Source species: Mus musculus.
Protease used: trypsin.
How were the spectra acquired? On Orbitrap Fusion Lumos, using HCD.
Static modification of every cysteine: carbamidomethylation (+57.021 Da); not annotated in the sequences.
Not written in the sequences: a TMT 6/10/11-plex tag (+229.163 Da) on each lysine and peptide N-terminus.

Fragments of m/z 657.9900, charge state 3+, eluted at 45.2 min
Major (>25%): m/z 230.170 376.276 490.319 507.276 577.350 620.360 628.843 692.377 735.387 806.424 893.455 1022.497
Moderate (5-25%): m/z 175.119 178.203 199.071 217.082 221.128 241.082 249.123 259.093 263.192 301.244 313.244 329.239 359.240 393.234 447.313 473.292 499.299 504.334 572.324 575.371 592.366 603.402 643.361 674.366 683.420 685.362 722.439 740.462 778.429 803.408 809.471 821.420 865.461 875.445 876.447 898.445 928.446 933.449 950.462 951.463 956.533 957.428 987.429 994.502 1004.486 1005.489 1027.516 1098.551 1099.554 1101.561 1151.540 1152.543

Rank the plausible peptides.
  YNLDASEEEDSNK	confident

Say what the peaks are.
m/z 376.276: y1
m/z 490.319: y2
m/z 577.350: y3
m/z 692.377: y4
m/z 821.420: y5
m/z 950.462: y6
m/z 393.234: b1
m/z 507.276: b2
m/z 620.360: b3
m/z 735.387: b4
m/z 806.424: b5
m/z 893.455: b6
m/z 1022.497: b7
m/z 1151.540: b8
m/z 473.292: y2-NH3
m/z 674.366: y4-H2O
m/z 803.408: y5-H2O
m/z 875.445: b6-H2O
m/z 1004.486: b7-H2O
m/z 592.366: a3
m/z 778.429: a5
m/z 865.461: a6
m/z 994.502: a7
m/z 199.071: SE-H2O internal
m/z 217.082: SE internal
m/z 241.082: EE-H2O internal
m/z 259.093: EE internal
m/z 230.170: tag ion
m/z 1005.489: b7-H2O isotope

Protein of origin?
Zinc finger Ran-binding domain-containing protein 2 (Zranb2, Q9R020), residues 183 to 195.

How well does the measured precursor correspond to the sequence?
The m/z calculates to 657.9898, so the error is +0.4 ppm.

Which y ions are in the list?
y1, y2, y3, y4, y5 and y6.